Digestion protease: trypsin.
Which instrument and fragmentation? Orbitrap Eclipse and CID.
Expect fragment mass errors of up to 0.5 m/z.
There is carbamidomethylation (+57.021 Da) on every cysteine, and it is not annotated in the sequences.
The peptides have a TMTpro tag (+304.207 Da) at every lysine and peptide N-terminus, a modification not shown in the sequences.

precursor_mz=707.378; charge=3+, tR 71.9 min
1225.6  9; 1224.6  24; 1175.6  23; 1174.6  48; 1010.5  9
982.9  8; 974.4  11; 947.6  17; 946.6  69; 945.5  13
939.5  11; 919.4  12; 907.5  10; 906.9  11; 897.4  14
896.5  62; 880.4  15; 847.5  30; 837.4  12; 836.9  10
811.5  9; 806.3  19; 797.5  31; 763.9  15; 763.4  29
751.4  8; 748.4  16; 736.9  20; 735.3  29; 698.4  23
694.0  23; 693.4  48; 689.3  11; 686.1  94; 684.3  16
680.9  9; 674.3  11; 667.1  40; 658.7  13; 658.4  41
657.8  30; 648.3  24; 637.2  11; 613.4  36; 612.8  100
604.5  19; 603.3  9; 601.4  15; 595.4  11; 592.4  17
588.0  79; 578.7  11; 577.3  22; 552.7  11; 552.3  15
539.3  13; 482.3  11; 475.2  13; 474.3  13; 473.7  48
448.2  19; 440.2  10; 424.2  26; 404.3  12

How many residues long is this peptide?
The peptide has 19 residues.

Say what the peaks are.
448.2 [y4], 577.3 [y5 +E], 648.3 [y6 +A], 735.3 [y7 +S], 806.3 [y8 +A], 919.4 [y9 +L], 539.3 [y11²⁺ +SA], 1174.6 [y12 +P], 588.0 [y12²⁺], 604.5 [b3 +EVA], 748.4 [b5 +SG], 847.5 [b6 +V], 946.6 [b7 +V], 601.4 [b10²⁺ +PSA], 658.4 [b11²⁺ +L], 693.4 [b12²⁺ +A], 736.9 [b13²⁺ +S], 836.9 [b15²⁺ +AE], 880.4 [b16²⁺ +S], 684.3 [b12-H2O²⁺], 763.4 [b14-H2O²⁺], 947.6 [b7 iso1], 1175.6 [y12 iso1]

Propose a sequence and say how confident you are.
EVASGVVPSALASAESADR, 99%